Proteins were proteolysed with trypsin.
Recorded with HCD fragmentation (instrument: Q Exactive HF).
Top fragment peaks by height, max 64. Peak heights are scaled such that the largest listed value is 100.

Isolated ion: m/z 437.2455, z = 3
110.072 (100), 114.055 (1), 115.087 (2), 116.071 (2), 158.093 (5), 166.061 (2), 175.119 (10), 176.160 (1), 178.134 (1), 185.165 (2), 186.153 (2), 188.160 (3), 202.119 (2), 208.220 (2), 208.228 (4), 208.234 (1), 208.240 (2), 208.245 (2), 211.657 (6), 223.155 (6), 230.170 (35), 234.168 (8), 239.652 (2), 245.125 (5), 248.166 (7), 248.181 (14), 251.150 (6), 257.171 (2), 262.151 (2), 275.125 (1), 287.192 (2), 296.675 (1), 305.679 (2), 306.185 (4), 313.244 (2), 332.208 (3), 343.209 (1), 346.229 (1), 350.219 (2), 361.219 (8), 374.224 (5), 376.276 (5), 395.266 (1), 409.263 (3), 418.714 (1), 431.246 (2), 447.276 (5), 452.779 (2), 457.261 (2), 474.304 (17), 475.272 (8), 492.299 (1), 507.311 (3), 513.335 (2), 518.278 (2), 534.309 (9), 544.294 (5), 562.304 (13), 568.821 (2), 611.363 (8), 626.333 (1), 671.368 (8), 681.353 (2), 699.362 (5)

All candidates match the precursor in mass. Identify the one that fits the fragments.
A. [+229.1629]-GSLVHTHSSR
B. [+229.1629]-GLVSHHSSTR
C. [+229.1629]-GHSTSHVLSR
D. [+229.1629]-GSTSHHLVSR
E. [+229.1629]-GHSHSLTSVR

Answer: D
Count the b and y ions that match: 4 for A, 2 for B, 8 for C, 12 for D and 3 for E.

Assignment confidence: 99%
Peaks accounted for: 110.07 -> immonium H, 230.17 -> cleaved tag, 474.30 -> y4, 562.30 -> b4, 175.12 -> y1, 534.31 -> a4, 361.22 -> y3, 475.27 -> b3, 611.36 -> y5, 671.37 -> a5, 251.15 -> int(HL), 223.16 -> int(HL-CO), 245.13 -> y2-NH3, 699.36 -> b5, 447.28 -> a3, 158.09 -> y1-NH3, 544.29 -> b4-H2O, 374.22 -> b2, 306.19 -> y5++, 262.15 -> y2, 287.19 -> b1, 681.35 -> b5-H2O, 457.26 -> b3-H2O, 350.22 -> int(HLV), 346.23 -> a2, 343.21 -> y3-H2O, 418.71 -> b6++, 275.13 -> int(HH)